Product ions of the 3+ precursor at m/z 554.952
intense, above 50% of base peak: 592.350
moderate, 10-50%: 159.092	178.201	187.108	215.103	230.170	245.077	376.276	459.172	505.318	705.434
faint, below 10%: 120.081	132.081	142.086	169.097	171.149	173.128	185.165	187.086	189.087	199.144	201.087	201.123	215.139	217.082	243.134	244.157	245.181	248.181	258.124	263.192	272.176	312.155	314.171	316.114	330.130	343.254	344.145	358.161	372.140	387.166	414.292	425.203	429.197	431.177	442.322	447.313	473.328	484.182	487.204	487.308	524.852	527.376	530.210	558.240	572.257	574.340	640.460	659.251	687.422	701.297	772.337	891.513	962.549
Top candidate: DVDEIEAWISEK(+229.16)
How sure: 99%
Also possible: nothing close
Mods: a TMT 6/10/11-plex tag on K12 | Elemental formula: C71[13C]4H116N15[15N]O26 | Share of listed intensity explained: 80% | Backbone bonds with an ion: 10 of 11 | From protein: Spectrin alpha chain, non-erythrocytic 1 (Sptan1, P16546) | Residues: 1559-1570 | Taxon: Mus musculus | Neutral mass: 1661.834 Da
Peaks accounted for: y3 592.350 | a2 187.108 | y1 376.276 | W immonium 159.092 | y4 705.434 | y2 505.318 | internal DE 245.077 | intact tag 230.170 | b4 459.172 | b2 215.103 | internal DEI 358.161 | b3 330.130 | y5 891.513 | internal SE 217.082 | internal EI 243.134 | internal DEIE 487.204 | internal IEA 314.171 | y6 962.549 | y3-H2O 574.340 | y2-H2O 487.308 | internal AW 258.124 | internal EI-CO 215.139 | internal SE-CO 189.087 | b6 701.297 | internal VDE 344.145 | internal EAW 387.166 | y4-H2O 687.422 | a4 431.177 | internal EA 201.087 | b5 572.257 | b7 772.337 | internal IS-CO 173.128 | internal IS 201.123 | y2-H2O++ 244.157

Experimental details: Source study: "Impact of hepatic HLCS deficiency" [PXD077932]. Taxon: Mus musculus. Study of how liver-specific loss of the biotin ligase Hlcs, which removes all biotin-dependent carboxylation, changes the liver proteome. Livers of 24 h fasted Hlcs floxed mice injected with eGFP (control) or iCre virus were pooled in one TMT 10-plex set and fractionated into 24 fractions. Experimental condition: run type: fraction series; material: liver; genotype: Hlcs floxed; time: 24 h fasted; tmt mix: eGFP-injected control and iCre-injected Hlcs liver knockout; fraction: 24. The protein sample was treated with trypsin for digestion. Mass spectrometer: Orbitrap Fusion Lumos. Fragmentation method: HCD.